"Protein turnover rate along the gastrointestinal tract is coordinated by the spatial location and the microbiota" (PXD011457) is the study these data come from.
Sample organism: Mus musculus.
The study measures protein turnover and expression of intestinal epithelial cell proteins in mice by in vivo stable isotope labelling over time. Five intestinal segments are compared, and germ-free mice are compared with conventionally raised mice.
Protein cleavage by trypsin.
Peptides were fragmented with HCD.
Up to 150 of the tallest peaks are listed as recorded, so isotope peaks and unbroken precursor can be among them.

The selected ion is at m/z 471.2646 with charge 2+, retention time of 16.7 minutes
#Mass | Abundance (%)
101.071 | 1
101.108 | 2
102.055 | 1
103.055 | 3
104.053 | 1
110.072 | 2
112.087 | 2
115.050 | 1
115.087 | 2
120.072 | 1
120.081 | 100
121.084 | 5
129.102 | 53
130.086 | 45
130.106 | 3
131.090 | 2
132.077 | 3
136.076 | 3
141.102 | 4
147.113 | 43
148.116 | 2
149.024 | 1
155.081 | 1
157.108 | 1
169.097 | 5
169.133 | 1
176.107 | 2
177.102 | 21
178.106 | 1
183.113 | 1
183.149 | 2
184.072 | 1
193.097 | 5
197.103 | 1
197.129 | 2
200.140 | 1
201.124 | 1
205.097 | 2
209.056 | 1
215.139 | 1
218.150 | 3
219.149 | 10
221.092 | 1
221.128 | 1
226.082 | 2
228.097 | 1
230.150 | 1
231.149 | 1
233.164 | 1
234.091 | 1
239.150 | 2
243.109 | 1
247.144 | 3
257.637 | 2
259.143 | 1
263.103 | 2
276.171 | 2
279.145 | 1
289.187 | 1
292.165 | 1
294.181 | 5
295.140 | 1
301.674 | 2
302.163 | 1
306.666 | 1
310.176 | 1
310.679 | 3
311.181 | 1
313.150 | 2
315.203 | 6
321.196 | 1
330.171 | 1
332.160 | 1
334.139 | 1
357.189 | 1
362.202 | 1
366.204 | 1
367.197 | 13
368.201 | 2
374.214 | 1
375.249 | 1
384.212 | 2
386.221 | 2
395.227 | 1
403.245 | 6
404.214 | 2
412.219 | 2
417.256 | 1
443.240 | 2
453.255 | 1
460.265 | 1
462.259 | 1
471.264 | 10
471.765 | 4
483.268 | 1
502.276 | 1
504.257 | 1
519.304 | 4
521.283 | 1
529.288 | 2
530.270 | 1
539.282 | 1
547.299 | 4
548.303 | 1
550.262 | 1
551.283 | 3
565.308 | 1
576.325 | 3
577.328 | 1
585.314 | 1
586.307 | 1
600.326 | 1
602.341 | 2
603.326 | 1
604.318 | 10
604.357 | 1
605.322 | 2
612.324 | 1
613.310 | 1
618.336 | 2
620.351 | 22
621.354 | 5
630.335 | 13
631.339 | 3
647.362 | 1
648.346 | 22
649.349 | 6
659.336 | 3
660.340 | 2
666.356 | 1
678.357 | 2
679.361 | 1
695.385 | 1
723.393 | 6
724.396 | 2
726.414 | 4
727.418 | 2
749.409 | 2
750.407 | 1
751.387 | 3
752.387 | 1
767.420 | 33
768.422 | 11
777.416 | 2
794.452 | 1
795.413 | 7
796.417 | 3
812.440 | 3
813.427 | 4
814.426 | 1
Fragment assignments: 147.113 (y(1)+), 294.181 (y(2)+), 395.227 (y(3)+), 539.282 (y(5)+), 695.385 (y(6)+), 794.452 (y(7)+), 247.144 (b(2)+), 403.245 (b(3)+), 460.265 (b(4)+), 547.299 (b(5)+), 648.346 (b(6)+), 795.413 (b(7)+), 129.102 (y(1)-H2O+), 130.086 (y(1)-NH3+), 276.171 (y(2)-H2O+), 678.357 (y(6)-NH3+), 386.221 (b(3)-NH3+), 443.240 (b(4)-NH3+), 529.288 (b(5)-H2O+), 530.270 (b(5)-NH3+), 630.335 (b(6)-H2O+), 219.149 (a(2)+), 375.249 (a(3)+), 519.304 (a(5)+), 620.351 (a(6)+), 767.420 (a(7)+), 462.259 (precursor-H2O++), 471.264 (precursor++), 101.108 (K immonium), 112.087 (R-NH3 immonium), 120.081 (F immonium), 121.084 (F immonium M+1), 130.106 (y(1)-H2O+ M+1), 131.090 (y(1)-NH3+ M+1), 148.116 (y(1)+ M+1), 471.765 (precursor++ M+1), 548.303 (b(5)+ M+1), 621.354 (a(6)+ M+1), 631.339 (b(6)-H2O+ M+1), 649.349 (b(6)+ M+1), 679.361 (y(6)-NH3+ M+1), 768.422 (a(7)+ M+1), 796.417 (b(7)+ M+1)
Interpretation: FVRGSTFK
Match confidence: high, 99%
Modified residues: none
Elemental formula: C44H68N12O11
Calculated monoisotopic mass: 940.5131 Da
Intensity explained: 67%
Bond coverage: 7 of 7
Source protein: Periostin (Postn, Q62009)
Protein positions: 657-664
Protein's organism: Mus musculus
Order taken from the database: none